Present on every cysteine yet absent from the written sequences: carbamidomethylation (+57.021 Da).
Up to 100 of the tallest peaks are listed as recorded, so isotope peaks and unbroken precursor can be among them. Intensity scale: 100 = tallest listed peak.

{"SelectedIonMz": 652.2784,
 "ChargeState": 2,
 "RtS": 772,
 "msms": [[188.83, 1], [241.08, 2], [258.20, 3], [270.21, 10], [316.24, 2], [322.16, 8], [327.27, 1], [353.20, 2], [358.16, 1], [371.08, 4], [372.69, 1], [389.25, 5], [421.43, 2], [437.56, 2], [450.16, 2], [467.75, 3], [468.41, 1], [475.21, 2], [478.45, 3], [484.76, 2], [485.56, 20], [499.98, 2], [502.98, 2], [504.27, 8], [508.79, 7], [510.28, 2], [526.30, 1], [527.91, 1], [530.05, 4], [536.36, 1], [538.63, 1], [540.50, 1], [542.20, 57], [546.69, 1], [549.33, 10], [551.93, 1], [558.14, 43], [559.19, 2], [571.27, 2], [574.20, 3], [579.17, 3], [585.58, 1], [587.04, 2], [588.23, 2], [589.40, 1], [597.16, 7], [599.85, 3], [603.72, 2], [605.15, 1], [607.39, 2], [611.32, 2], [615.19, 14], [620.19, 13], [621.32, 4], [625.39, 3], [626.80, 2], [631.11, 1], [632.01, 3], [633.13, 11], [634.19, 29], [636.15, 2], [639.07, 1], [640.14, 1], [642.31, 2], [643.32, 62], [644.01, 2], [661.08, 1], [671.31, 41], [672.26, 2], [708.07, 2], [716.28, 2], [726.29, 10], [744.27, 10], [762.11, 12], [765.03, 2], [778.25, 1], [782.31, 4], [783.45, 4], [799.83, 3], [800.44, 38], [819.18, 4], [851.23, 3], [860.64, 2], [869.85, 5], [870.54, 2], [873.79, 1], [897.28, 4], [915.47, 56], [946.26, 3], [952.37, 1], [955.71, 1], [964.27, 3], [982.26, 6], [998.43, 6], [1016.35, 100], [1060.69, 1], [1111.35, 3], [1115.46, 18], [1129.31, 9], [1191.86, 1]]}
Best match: STVTDEEGYM[Oxidation]R, probability 99%
Elemental formula: C52H82N14O23S
Monoisotopic mass: 1302.5398 Da
Precursor mass error: +1.9 ppm
Bond coverage: 9 of 10
Ions assigned: 1016.35 -> y8 | 643.32 -> parent-18^2 | 542.20 -> y4 | 915.47 -> y7 | 558.14 -> y9^2 | 671.31 -> y5 | 800.44 -> y6 | 1115.46 -> y9 | 615.19 -> b6-18 | 762.11 -> b7 | 633.13 -> b6 | 270.21 -> b3-18 | 744.27 -> b7-18 | 549.33 -> y9-18^2 | 1129.31 -> b10 | 504.27 -> b5 | 322.16 -> y2 | 508.79 -> y8^2 | 998.43 -> y8-18 | 982.26 -> b9 | 389.25 -> b4 | 819.18 -> b8 | 782.31 -> y6-18 | 371.08 -> b4-18 | 897.28 -> y7-18 | 964.27 -> b9-18 | 1111.35 -> b10-18 | 672.26 -> y5 13C

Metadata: Organisms in this study: Acetobacterium wieringae and Anaerotignum neopropionicum DSM 3847. Proteolysis was carried out with trypsin. Acquired on LTQ Orbitrap with CID. Fragment tolerance: 0.5 m/z.